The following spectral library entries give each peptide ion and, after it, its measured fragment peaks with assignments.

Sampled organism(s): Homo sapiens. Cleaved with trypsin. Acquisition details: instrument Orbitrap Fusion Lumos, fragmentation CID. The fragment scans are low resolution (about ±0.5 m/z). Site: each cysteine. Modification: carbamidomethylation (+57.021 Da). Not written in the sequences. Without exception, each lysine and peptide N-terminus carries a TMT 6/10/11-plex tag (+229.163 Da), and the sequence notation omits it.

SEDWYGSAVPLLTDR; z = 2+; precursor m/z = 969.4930
561.3 <40> = b3
625.2 <5>
639.2 <8>
695.7 <9>
714.5 <21> = y6
744.9 <9>
745.7 <12>
747.4 <9> = b4
765.6 <7>
796.3 <6>
800.9 <7>
801.9 <7>
808.3 <4>
813.6 <5> = y7
814.5 <10>
821.8 <13>
830.7 <4>
839.5 <5>
870.7 <10>
871.5 <8>
880.7 <27>
881.6 <13>
882.6 <6>
884.6 <5> = y8
910.6 <11> = b5
915.5 <22>
931.0 <11>
932.5 <8>
933.2 <9>
936.9 <100>
942.7 <5>
947.5 <7>
948.2 <25>
949.0 <4>
951.6 <7>
954.7 <8> = y9-NH3
960.6 <7> = parent-H2O^2
1000.0 <5>
1028.7 <14> = y10
1054.5 <5> = b7
1067.5 <6>
1101.6 <5>
1102.6 <6>
1107.6 <7> = b8-H2O
1125.5 <13> = b8
1127.5 <4>
1165.6 <14>
1166.6 <25>
1167.7 <14>
1191.7 <13> = y11
1224.7 <34> = b9
1282.6 <6>
1366.6 <5>
1374.5 <4>
1375.4 <7>
1376.5 <8>
1377.8 <58> = y12
1378.9 <5> = y12 iso1
1416.6 <6>
1417.7 <6>
1492.7 <6> = y13
1763.9 <14> = b14
1781.0 <6>
1782.9 <5>
Match confidence: 99%

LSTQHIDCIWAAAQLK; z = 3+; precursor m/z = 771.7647
376.3 <38> = y1
398.8 <7> = b5^2
432.6 <5>
455.3 <5>
489.4 <42> = y2
490.5 <6> = y2 iso1
505.6 <7>
512.9 <14> = b7^2
531.3 <4> = b3
538.7 <15>
539.5 <11>
547.4 <14>
578.9 <7>
592.9 <32> = b8^2
595.2 <5>
600.5 <6> = y3-NH3
604.0 <28>
617.5 <45> = y3
621.5 <4>
635.4 <16>
649.5 <55> = b9^2
658.3 <4>
659.4 <10> = b4
672.3 <5>
688.6 <46> = y4
689.5 <6> = y4 iso1
713.5 <4>
719.6 <5>
720.5 <16>
728.5 <20>
732.3 <5>
742.4 <54> = b10^2
743.1 <6>
750.6 <15> = y11-H2O^2
753.9 <6>
755.5 <6>
759.6 <45> = y5 or y11^2
778.1 <42> = b11^2
796.5 <7> = b5
813.6 <100> = b12^2
830.6 <33> = y6
849.1 <63> = b13^2
857.5 <10>
863.5 <4>
864.5 <6>
909.6 <6> = b6
913.1 <77> = b14^2
931.9 <7>
933.1 <7>
965.0 <5>
969.7 <69> = b15^2
1011.6 <5>
1016.7 <34> = y7
1024.6 <6> = b7
1075.8 <13>
1076.7 <22>
1077.7 <16>
1078.7 <7>
1124.6 <6>
1236.6 <4>
1237.7 <8>
1238.7 <5>
1297.7 <6> = b9
1404.9 <5> = y10
Match confidence: 99%

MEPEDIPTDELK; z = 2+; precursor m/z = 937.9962
333.3 <2> = a1
361.2 <6> = b1
376.3 <8> = y1
462.3 <6> = a2
489.4 <12> = y2
490.3 <27> = b2
587.4 <2> = b3
600.4 <4> = y3-H2O
618.5 <31> = y3
619.3 <2> = y3 iso1
688.4 <2> = a4
716.4 <8> = b4
733.5 <4> = y4
734.5 <2> = y4 iso1
774.5 <2>
830.6 <3>
831.5 <100> = b5
832.5 <3> = b5 iso1
834.5 <3> = y5
859.2 <3>
861.1 <2>
879.1 <2>
884.5 <3>
887.7 <2>
897.0 <2>
901.6 <4>
902.6 <4>
903.6 <5>
905.0 <12>
906.1 <35>
907.5 <3>
908.2 <3>
912.2 <2>
913.7 <6> = y6-H2O
916.2 <6>
920.5 <3>
921.5 <2>
929.1 <6> = parent-H2O^2
931.6 <14> = y6
944.5 <10> = b6
972.7 <3>
973.5 <3>
1026.7 <2> = y7-H2O
1044.7 <67> = y7
1045.6 <5> = y7 iso1
1046.7 <2>
1141.6 <2>
1159.7 <9> = y8
1237.9 <2>
1257.7 <24> = b9
1288.8 <2> = y9
1385.9 <48> = y10
1386.8 <13>
1496.9 <3> = y11-H2O
1499.7 <7> = b11
1514.9 <7> = y11
1522.8 <2>
1586.8 <2>
1645.9 <4>
1716.9 <6>
1717.9 <8>
1719.0 <3>
1720.0 <7>
1720.9 <5>
Match confidence: 99%

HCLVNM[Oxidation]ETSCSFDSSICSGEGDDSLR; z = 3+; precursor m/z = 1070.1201
375.3 <6> = y3
490.3 <5> = y4
607.0 <5>
615.8 <6> = b8^2
650.4 <6>
662.4 <29> = y6
728.4 <8>
730.5 <6>
739.5 <23> = b4
774.0 <11> = b11-H2O^2
782.9 <6> = b11^2
791.4 <8> = y7
842.6 <7>
847.5 <17> = b12-H2O^2
848.5 <26> = y8
853.5 <6> = b5
856.5 <9> = b12^2
905.3 <6>
914.0 <53> = b13^2
935.5 <42> = y9
948.4 <11> = b14-H2O^2
957.5 <29> = b14^2
983.0 <21>
990.1 <5> = y18^2
992.0 <40> = b15-H2O^2
1001.0 <26> = b15^2
1027.9 <5>
1034.0 <13>
1037.4 <6>
1039.5 <7>
1040.4 <5>
1043.7 <7>
1048.6 <65> = b16-H2O^2
1057.6 <13> = b16^2
1077.6 <5> = y10-H2O
1078.5 <7> = y10-NH3
1092.1 <8>
1095.5 <100> = y10
1096.7 <7> = y10 iso1
1123.5 <5>
1128.6 <8> = b17-H2O^2
1129.6 <9> = b7
1137.6 <38> = b17^2
1172.1 <12> = b18-H2O^2
1181.1 <15> = b18^2
1200.5 <6> = b19-H2O^2
1208.7 <30> = y11
1209.6 <8>
1230.7 <8> = b8
1242.1 <5>
1274.1 <45> = b20^2
1295.6 <31> = y12
1302.6 <5> = b21^2
1317.7 <6> = b9
1360.2 <14> = b22^2
1382.7 <35> = y13
1417.7 <21> = b23^2
1461.0 <5>
1477.7 <5> = b10
1497.7 <27> = y14
1517.7 <10> = b25^2
1644.8 <9> = y15
1731.7 <9> = y16
1978.7 <5> = y18
Match confidence: 99%